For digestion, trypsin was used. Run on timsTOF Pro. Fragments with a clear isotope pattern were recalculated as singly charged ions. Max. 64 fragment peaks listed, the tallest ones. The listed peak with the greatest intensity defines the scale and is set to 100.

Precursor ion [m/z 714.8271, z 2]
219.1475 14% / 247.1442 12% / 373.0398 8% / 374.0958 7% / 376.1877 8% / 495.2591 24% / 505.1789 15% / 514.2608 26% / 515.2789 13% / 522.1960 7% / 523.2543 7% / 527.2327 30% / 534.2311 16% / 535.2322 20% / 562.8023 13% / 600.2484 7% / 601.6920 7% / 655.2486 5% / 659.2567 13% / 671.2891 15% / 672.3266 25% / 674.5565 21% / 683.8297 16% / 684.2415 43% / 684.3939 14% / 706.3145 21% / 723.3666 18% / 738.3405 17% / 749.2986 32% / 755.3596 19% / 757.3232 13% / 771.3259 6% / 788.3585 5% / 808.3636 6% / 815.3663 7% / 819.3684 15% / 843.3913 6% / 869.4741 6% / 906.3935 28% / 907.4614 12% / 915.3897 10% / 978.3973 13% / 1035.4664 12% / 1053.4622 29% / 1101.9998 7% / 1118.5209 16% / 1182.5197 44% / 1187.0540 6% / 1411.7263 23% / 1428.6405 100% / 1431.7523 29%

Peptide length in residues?
12 residues in total.

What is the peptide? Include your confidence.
{"FVEFSM[Oxidation]ASETHK": "firm"}

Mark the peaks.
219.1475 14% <a2> / 247.1442 12% <b2> / 373.0398 8% <?> / 374.0958 7% <?> / 376.1877 8% <b3> / 495.2591 24% <a4> / 505.1789 15% <?> / 514.2608 26% <y4> / 515.2789 13% <?> / 522.1960 7% <?> / 523.2543 7% <b4> / 527.2327 30% <y9++> / 534.2311 16% <?> / 535.2322 20% <?> / 562.8023 13% <?> / 600.2484 7% <?> / 601.6920 7% <?> / 655.2486 5% <?> / 659.2567 13% <?> / 671.2891 15% <?> / 672.3266 25% <y6> / 674.5565 21% <?> / 683.8297 16% <?> / 684.2415 43% <?> / 684.3939 14% <?> / 706.3145 21% <precursor-NH3++> / 723.3666 18% <?> / 738.3405 17% <?> / 749.2986 32% <?> / 755.3596 19% <?> / 757.3232 13% <b6> / 771.3259 6% <?> / 788.3585 5% <?> / 808.3636 6% <?> / 815.3663 7% <?> / 819.3684 15% <y7> / 843.3913 6% <?> / 869.4741 6% <?> / 906.3935 28% <y8> / 907.4614 12% <?> / 915.3897 10% <b8> / 978.3973 13% <?> / 1035.4664 12% <y9-H2O> / 1053.4622 29% <y9> / 1101.9998 7% <?> / 1118.5209 16% <?> / 1182.5197 44% <y10> / 1187.0540 6% <?> / 1411.7263 23% <?> / 1428.6405 100% <precursor> / 1431.7523 29% <?>

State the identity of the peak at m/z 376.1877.
m/z 376.1877 corresponds to b3, i.e. the first 3 residues (FVE), charge 1+.

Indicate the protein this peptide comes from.
Poly(U)-binding-splicing factor PUF60 (Puf60, Q3UEB3), residues 521 to 532.

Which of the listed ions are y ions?
y4, y6, y7, y8, y9 and y10.